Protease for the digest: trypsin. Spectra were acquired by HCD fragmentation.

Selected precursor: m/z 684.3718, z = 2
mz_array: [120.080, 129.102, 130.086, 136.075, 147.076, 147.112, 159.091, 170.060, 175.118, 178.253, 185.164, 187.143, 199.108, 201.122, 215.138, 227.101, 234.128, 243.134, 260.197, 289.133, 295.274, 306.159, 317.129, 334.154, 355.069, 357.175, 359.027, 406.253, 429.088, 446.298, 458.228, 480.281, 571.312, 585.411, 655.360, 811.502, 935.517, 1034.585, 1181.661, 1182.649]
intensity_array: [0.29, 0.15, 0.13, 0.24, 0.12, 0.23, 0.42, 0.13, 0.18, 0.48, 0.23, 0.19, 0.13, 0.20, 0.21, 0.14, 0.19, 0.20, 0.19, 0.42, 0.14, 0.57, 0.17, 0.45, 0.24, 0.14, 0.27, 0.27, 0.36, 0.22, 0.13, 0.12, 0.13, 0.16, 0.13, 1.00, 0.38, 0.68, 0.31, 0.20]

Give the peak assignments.
y1 (147.112), y2 (260.197), y4 (446.298), y8 (935.517), y9 (1034.585), y10 (1181.661), b2 (334.154), y1-H2O (129.102), y1-NH3 (130.086), a2 (306.159), immonium F (120.080), immonium W (159.091)

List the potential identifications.
WFVDNFISVLK
How sure: confident, 99%

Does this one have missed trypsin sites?
None present.

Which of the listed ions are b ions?
b2.